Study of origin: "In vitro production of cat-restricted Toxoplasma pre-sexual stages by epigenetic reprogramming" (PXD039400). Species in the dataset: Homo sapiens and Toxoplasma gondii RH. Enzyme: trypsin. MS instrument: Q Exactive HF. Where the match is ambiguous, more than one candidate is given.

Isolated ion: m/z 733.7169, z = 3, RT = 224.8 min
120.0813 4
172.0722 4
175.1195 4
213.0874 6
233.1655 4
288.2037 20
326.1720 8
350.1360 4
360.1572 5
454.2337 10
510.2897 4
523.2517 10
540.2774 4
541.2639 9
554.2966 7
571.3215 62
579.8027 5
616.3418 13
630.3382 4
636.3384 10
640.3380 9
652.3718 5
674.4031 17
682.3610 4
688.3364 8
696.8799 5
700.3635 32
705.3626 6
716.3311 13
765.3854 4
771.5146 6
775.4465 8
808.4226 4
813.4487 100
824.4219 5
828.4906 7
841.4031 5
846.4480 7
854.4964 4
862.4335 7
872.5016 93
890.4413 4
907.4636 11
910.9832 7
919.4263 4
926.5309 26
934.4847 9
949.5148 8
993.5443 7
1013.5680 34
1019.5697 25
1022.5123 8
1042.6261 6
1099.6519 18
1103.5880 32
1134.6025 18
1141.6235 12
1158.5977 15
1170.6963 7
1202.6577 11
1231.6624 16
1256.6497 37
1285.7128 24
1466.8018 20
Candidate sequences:
#1 GNVYEGIPLDQSILEPADLR - 99%
PTMs: none
Theoretical neutral mass: 2198.1219 Da
Share of listed intensity explained: 44%
Protein: Mitochondrial-processing peptidase alpha subunit, putative (BN1205_046660, B9PUJ6)
Residues: 103-122
Order taken from the database: G1-N2, V3-I7, P8-L9, P16-D18
Fragment ions:
172.0722 b2
175.1195 y1
288.2037 y2
326.1720 internal PLD
350.1360 internal YEG
454.2337 internal PLDQ
541.2639 internal PLDQS
554.2966 y5-17
571.3215 y5
700.3635 y6
716.3311 b7-17
813.4487 y7
926.5309 y8
1013.5680 y9
1141.6235 y10
1256.6497 y11
1466.8018 y13
Likely co-fragmented peptide: SFPDFPTPGVVFR (2+), giving y6 674.4031, y7 775.4465, y8 872.5016, y9 1019.5697, y10 1134.6025